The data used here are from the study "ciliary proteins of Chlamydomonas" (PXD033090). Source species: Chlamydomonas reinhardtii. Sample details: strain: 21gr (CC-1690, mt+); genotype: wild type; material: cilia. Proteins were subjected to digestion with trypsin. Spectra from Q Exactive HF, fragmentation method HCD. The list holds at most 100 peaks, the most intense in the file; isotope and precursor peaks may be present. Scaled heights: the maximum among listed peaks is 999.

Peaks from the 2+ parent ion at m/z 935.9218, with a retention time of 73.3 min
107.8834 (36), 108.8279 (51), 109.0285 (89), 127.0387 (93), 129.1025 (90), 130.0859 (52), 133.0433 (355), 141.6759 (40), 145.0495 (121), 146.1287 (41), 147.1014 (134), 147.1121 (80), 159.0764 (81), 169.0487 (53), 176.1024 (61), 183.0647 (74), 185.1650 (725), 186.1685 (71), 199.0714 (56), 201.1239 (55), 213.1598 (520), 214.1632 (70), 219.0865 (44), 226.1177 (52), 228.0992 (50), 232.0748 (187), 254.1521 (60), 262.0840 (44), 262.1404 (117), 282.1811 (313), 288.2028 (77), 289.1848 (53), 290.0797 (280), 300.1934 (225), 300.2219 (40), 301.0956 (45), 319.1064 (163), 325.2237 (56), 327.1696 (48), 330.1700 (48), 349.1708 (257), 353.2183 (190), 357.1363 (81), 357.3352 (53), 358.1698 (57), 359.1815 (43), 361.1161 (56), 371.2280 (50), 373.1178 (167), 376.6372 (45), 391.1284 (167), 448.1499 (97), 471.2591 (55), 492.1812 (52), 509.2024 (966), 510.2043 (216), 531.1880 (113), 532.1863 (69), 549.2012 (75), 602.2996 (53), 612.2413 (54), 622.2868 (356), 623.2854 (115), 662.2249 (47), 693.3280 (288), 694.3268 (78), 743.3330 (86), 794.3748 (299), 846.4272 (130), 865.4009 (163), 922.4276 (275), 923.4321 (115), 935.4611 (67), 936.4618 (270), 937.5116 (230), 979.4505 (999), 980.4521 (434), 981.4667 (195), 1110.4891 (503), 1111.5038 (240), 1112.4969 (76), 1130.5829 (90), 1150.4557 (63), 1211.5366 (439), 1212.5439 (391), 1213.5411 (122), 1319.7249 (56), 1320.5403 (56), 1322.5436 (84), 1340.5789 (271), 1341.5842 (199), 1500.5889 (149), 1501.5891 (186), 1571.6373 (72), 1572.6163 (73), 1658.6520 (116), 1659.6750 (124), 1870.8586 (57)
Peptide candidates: {"VLSAC[+57.0215]ETMGGATAIC[+57.0215]SDK": "99%"}
Calculated monoisotopic mass: 1869.8271 Da
Precursor mass error: +1.1 ppm
Explained intensity: 74%
Cleavages seen: 16 of 17
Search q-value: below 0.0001
Order not shown by the fragments: V1-L2
Fragment annotation: 979.4505 (y10) | 509.2024 (y4) | 185.1650 (a2) | 213.1598 (b2) | 1110.4891 (y11) | 1211.5366 (y12) | 980.4521 (y10 13C) | 1212.5439 (y12 13C) | 622.2868 (y5) | 133.0433 (imm(C(cam))) | 282.1811 (b3-H2O) | 794.3748 (y7) | 693.3280 (y6) | 290.0797 (C[+57.0215]E internal) | 922.4276 (y9) | 1340.5789 (y13) | 349.1708 (y3) | 300.1934 (b3) | 510.2043 (y4 13C) | 1341.5842 (y13 13C) | 353.2183 (b4-H2O) | 232.0748 (AC[+57.0215] internal) | 1501.5891 (y14 13C) | 373.1178 (C[+57.0215]ET-H2O internal) | 391.1284 (C[+57.0215]ET internal) | 865.4009 (y8) | 319.1064 (SAC[+57.0215] internal) | 1500.5889 (y14) | 1213.5411 (y12 13C2) | 262.1404 (y2) | 1658.6520 (y16) | 623.2854 (y5 13C) | 923.4321 (y9 13C) | 448.1499 (SAC[+57.0215]E internal) | 129.1025 (y1-H2O) | 743.3330 (b7-H2O) | 159.0764 (SA internal) | 147.1121 (y1) | 694.3268 (y6 13C) | 1571.6373 (y15) | 186.1685 (a2 13C) | 214.1632 (b2 13C) | 361.1161 (AC[+57.0215]E internal) | 201.1239 (LS internal) | 492.1812 (y4-NH3) | 130.0859 (y1-NH3) | 371.2280 (b4) | 301.0956 (SAC[+57.0215]-H2O internal) | 262.0840 (C[+57.0215]E-CO internal)